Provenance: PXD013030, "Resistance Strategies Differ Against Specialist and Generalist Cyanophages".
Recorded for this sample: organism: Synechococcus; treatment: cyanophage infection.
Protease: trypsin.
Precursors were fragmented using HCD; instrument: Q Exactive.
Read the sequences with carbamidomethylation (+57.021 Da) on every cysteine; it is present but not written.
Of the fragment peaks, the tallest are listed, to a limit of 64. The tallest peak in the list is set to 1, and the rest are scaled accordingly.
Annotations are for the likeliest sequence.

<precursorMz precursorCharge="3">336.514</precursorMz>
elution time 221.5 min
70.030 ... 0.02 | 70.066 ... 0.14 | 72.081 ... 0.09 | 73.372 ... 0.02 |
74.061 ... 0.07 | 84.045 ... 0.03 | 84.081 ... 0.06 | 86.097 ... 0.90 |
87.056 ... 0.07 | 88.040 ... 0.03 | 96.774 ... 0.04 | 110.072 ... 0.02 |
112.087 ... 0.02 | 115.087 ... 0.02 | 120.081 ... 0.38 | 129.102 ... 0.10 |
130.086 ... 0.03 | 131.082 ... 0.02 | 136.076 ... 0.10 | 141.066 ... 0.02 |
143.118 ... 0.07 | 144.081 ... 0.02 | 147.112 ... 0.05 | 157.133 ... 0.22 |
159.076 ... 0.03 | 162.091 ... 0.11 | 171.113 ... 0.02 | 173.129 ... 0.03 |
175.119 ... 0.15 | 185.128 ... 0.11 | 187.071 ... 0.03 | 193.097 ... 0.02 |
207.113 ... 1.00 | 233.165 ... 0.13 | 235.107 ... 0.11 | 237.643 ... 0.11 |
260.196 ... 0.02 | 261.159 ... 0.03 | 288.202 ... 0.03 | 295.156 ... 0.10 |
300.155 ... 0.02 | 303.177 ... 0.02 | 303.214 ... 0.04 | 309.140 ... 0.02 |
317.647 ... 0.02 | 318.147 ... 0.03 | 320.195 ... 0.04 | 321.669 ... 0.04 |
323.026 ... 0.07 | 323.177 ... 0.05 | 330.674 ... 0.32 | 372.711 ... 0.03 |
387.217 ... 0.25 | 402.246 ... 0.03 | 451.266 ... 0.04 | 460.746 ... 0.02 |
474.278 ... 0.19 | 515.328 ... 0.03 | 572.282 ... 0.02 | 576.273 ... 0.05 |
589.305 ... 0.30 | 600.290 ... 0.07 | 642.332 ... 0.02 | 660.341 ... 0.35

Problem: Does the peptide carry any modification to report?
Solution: Nope.

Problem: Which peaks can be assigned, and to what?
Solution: 175.12 [y1 +R]; 303.21 [y2 +K]; 474.28 [y4 +GN]; 237.64 [y4²⁺]; 589.31 [y5 +D]; 295.16 [y5²⁺]; 660.34 [y6 +A]; 330.67 [y6²⁺]; 387.22 [y7²⁺ +I]; 460.75 [y8²⁺ +F]; 235.11 [b2 +SF]; 572.28 [y5-NH3]; 642.33 [y6-H2O]; 321.67 [y6-H2O²⁺]; 207.11 [a2]; 320.20 [a3]; 157.13 [internal IA-CO]; 159.08 [internal AD-CO]; 185.13 [internal IA]; 187.07 [internal AD]; 233.17 [internal FI-CO]; 261.16 [internal FI]; 300.16 [internal IAD]; 84.08 [immonium K-NH3]; 86.10 [immonium L/I]; 87.06 [immonium N]; 88.04 [immonium D]; 112.09 [immonium R-NH3]; 120.08 [immonium F]

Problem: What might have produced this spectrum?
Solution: SFIADGNKR (very high, 99%)

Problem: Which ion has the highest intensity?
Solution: You are looking at a2 at m/z 207.113, which corresponds to the first 2 residues (SF), charge 1+, minus CO.

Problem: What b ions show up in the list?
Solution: b2.

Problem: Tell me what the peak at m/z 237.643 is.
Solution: The peak at m/z 237.643 is y4²⁺: the last 4 residues (GNKR), charge 2+.

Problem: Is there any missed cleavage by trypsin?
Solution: 1; cleavage was missed after K8.